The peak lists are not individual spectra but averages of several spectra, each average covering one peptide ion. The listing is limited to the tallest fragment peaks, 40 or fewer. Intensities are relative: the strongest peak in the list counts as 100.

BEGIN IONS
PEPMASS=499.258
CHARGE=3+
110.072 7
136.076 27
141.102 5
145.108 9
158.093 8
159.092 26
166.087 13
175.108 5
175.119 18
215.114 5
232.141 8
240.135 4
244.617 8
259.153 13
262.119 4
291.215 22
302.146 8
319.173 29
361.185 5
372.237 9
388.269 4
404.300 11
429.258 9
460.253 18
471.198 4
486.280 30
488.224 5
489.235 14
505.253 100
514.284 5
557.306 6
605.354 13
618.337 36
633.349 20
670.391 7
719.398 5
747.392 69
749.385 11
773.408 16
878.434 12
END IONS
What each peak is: y4 at 505.253 | b6 at 747.392 | y5 at 618.337 | b4 at 486.280 | y3 at 319.173 | immonium W at 159.092 | b5 at 633.349 | y1 at 175.119 | a5 at 605.354 | b1 at 259.153 | b7 at 878.434 | y6 at 749.385 | b3 at 429.258 | b2 at 372.237 | cleaved tag at 145.108 | y3-17 at 302.146 | y4-17^2 at 244.617 | y2 at 232.141 | y1-17 at 158.093 | a6 at 719.398 | y2-17 at 215.114 | y4-17 at 488.224 | FN internal at 262.119
Matches: {"[iTRAQ4plex]-NLGGFNMLWSGR": "very high"}
Modified residues: an iTRAQ 4-plex tag on the N-terminus; Elemental formula: C64[13C]3H102N19[15N]O17S; Theoretical neutral mass: 1494.7524 Da; Intensity explained: 72%; Backbone bonds with an ion: 11 of 11; Order taken from the database: none

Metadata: The sample under study is from Plasmodium falciparum. Spectra were acquired by HCD fragmentation.